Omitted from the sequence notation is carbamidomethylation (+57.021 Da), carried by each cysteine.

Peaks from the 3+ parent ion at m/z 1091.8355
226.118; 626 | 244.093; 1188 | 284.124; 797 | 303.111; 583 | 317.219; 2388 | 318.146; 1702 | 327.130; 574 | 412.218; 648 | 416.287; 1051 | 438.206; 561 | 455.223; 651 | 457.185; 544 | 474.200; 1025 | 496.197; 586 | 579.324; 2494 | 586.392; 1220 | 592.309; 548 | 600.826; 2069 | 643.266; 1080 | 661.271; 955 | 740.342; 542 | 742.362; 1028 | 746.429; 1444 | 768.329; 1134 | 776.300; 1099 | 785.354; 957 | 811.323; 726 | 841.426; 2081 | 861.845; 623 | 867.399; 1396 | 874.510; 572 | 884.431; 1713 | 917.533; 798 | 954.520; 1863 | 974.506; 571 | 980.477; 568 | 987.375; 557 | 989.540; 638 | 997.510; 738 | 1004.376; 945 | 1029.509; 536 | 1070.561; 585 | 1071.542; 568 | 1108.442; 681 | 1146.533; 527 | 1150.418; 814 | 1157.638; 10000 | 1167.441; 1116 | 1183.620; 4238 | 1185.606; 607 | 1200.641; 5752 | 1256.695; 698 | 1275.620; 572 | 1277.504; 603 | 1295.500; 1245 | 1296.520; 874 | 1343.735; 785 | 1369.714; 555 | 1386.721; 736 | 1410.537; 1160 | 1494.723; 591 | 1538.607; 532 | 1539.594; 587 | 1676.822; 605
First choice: no reliable match

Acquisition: Sample source (organism): Dreissena polymorpha. The proteins had been digested by trypsin. The mass spectrometer used for acquisition was Q Exactive.